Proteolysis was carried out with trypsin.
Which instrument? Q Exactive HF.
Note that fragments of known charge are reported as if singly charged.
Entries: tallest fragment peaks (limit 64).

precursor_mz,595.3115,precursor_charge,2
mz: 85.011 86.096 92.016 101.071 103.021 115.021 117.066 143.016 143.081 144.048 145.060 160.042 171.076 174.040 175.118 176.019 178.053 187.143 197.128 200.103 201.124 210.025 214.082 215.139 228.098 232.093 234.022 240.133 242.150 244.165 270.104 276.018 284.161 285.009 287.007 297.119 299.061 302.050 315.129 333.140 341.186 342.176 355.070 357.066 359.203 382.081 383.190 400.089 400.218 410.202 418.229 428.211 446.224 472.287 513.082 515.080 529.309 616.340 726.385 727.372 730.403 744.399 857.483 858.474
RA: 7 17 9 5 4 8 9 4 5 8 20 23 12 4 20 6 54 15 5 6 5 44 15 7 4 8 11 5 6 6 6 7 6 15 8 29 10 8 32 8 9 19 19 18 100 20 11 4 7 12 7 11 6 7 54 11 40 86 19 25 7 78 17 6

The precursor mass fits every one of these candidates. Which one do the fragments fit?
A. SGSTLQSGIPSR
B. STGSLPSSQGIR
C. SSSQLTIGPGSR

Answer A: SGSTLQSGIPSR. Ion matches (b and y): 11 for A, 5 for B and 1 for C.

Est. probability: 0.99
Identified fragments: 86.10 -> imm(L/I) | 101.07 -> imm(Q) | 117.07 -> a2 | 145.06 -> b2 | 175.12 -> y1 | 187.14 -> internal TL-CO | 197.13 -> internal TL-H2O | 214.08 -> b3-H2O | 215.14 -> internal TL | 232.09 -> b3 | 242.15 -> internal LQ | 315.13 -> b4-H2O | 333.14 -> b4 | 342.18 -> y3-NH3 | 359.20 -> y3 | 418.23 -> a5 | 428.21 -> b5-H2O | 446.22 -> b5 | 472.29 -> y4 | 529.31 -> y5 | 616.34 -> y6 | 726.39 -> y7-H2O | 727.37 -> y7-NH3 | 744.40 -> y7 | 857.48 -> y8